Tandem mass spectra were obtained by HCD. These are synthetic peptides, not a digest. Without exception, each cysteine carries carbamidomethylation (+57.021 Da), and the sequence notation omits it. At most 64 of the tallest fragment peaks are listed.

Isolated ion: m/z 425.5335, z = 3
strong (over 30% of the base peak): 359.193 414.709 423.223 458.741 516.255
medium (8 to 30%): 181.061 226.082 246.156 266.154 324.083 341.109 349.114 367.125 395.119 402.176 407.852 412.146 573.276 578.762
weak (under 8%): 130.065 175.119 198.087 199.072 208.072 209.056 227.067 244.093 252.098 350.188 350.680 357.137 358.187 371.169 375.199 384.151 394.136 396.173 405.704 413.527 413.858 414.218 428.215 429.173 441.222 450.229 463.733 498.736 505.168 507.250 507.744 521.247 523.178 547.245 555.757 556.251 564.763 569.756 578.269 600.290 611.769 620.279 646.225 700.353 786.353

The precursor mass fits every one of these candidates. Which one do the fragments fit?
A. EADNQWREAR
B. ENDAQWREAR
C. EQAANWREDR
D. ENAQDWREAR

Choose B, ENDAQWREAR. b and y ions matched to peaks: 7 for A, 10 for B, 2 for C and 8 for D.

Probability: 0.99
Explained peaks:
  175.12 y1
  226.08 b2-H2O
  227.07 b2-NH3
  244.09 b2
  246.16 y2
  266.15 y4++
  341.11 b3-H2O
  350.19 y5-H2O++
  350.68 y5-NH3++
  359.19 y5++
  375.20 y3
  412.15 b4-H2O
  414.22 y6-H2O++
  414.71 y6-NH3++
  423.22 y6++
  429.17 NDAQ internal
  450.23 y7-NH3++
  458.74 y7++
  507.25 y8-H2O++
  507.74 y8-NH3++
  516.26 y8++
  564.76 y9-NH3++
  573.28 y9++
  600.29 QWRE internal
  700.35 y5-NH3